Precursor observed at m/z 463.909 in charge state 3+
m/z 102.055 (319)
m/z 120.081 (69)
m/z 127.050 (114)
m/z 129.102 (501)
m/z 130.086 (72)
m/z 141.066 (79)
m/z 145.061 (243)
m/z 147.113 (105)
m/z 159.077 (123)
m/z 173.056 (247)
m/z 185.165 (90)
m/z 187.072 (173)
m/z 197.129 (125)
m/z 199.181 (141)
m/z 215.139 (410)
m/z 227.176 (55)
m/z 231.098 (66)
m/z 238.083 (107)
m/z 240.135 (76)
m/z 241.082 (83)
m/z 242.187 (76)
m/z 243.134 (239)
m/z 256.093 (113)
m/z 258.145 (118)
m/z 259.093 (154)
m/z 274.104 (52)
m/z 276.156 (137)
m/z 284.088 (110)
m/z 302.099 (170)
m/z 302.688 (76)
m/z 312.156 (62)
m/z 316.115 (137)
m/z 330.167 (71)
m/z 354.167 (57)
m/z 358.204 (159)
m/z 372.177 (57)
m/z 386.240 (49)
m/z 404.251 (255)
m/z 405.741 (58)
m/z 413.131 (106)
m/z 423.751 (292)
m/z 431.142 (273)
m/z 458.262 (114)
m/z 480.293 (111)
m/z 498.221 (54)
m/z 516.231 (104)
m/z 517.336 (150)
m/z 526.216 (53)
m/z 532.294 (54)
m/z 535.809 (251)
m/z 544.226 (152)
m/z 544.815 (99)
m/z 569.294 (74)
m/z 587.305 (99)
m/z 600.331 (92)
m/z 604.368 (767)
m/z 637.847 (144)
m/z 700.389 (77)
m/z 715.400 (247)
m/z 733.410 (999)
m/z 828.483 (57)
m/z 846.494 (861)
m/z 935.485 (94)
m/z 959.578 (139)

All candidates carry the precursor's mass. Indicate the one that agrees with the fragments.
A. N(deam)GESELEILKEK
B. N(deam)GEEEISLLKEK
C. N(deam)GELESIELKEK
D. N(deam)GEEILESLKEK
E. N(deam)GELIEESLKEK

D: N(deam)GEEILESLKEK. Per candidate, the matched b and y ions number 8 for A, 11 for B, 11 for C, 17 for D and 11 for E.

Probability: 0.99
Ion assignments: 102.06 [immonium E] | 129.10 [y1-H2O] | 130.09 [y1-NH3] | 145.06 [a2] | 147.11 [y1] | 159.08 [internal-GE-CO] | 173.06 [b2] | 187.07 [internal-GE] | 199.18 [internal-IL-CO] | 215.14 [internal-EI-CO] | 227.18 [internal-IL] | 231.10 [internal-EE-CO] | 241.08 [internal-EE-H2O] | 242.19 [internal-LK] | 243.13 [internal-EI] | 258.15 [y2-H2O] | 259.09 [internal-EE] | 274.10 [a3] | 276.16 [y2] | 284.09 [b3-H2O] | 302.10 [b3] | 302.69 [y5++] | 312.16 [internal-LES-H2O] | 316.12 [internal-GEE] | 330.17 [internal-LES] | 354.17 [internal-EEI-H2O] | 358.20 [y6-H2O++] | 372.18 [internal-EEI] | 386.24 [y3-H2O] | 404.25 [y3] | 413.13 [b4-H2O] | 423.75 [y7++] | 431.14 [b4] | 458.26 [internal-ESLK] | 480.29 [y8++] | 516.23 [a5] | 517.34 [y4] | 526.22 [b5-H2O] | 535.81 [y9-H2O++] | 544.23 [b5] | 544.82 [y9++] | 600.33 [y10-H2O++] | 604.37 [y5] | 637.85 [y11++] | 715.40 [y6-H2O] | 733.41 [y6] | 828.48 [y7-H2O] | 846.49 [y7] | 959.58 [y8]